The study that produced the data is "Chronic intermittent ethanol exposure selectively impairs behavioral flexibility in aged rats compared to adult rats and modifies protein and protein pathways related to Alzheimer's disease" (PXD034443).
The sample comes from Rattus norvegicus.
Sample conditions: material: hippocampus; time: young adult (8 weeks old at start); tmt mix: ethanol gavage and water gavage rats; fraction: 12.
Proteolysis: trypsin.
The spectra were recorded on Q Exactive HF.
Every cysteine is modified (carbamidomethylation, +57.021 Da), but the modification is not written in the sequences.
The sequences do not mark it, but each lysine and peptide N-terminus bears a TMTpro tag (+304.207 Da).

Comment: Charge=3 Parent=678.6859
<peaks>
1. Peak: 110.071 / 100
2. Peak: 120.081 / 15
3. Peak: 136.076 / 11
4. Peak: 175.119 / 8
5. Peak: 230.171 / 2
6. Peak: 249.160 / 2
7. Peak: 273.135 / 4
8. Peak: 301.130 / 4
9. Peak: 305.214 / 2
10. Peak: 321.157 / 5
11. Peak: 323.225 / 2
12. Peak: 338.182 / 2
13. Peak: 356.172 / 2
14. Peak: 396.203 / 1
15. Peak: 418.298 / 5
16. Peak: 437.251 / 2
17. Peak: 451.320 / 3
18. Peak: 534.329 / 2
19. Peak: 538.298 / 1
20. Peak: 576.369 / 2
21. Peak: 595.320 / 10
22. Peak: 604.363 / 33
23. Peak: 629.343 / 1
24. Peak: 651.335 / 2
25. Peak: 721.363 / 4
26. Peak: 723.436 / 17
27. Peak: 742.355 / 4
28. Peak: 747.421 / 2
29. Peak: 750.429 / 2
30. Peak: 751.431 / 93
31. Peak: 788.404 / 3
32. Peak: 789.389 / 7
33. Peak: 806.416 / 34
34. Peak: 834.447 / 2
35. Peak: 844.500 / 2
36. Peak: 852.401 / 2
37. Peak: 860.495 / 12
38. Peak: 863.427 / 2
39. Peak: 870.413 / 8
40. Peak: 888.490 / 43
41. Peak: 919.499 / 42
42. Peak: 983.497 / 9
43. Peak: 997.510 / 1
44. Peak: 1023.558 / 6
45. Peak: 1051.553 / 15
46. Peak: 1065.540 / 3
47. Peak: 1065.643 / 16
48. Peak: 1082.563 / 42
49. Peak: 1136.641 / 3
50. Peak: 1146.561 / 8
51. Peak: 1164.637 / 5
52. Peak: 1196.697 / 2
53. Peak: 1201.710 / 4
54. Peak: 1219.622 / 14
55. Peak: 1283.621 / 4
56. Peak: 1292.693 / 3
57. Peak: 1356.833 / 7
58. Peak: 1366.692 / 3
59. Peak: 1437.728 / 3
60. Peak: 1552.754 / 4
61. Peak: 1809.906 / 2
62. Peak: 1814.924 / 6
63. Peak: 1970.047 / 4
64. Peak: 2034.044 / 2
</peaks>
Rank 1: IDAFHYIQM[Oxidation]GTVYR
Match confidence: 99%
Mods: oxidation on M9
Formula: C87[13C]7H141N21[15N]2O25S
Calculated mass: 2033.0365 Da
Mass error: -0.3 ppm
Bond coverage: 12 of 13
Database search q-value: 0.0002
Protein's organism: Rattus norvegicus
Peak assignments:
175.119 y1+
338.182 y2+
437.251 y3+
538.298 y4+
595.320 y5+
742.355 y6+
870.413 y7+
983.497 y8+
1146.561 y9+
1283.621 y10+
418.298 b1+
604.363 b3+
751.431 b4+
888.490 b5+
1051.553 b6+
1164.637 b7+
1292.693 b8+
321.157 y2-NH3+
806.416 y7-CH4SO+
852.401 y7-H2O+
919.499 y8-CH4SO+
1082.563 y9-CH4SO+
1219.622 y10-CH4SO+
1366.692 y11-CH4SO+
1437.728 y12-CH4SO+
1552.754 y13-CH4SO+
576.369 a3+
723.436 a4+
860.495 a5+
1023.558 a6+
1136.641 a7+
2034.044 precursor+
273.135 int(HY-CO)
301.130 int(HY)
356.172 int(AFH)
110.071 immonium H
120.081 immonium F
136.076 immonium Y
305.214 cleaved tag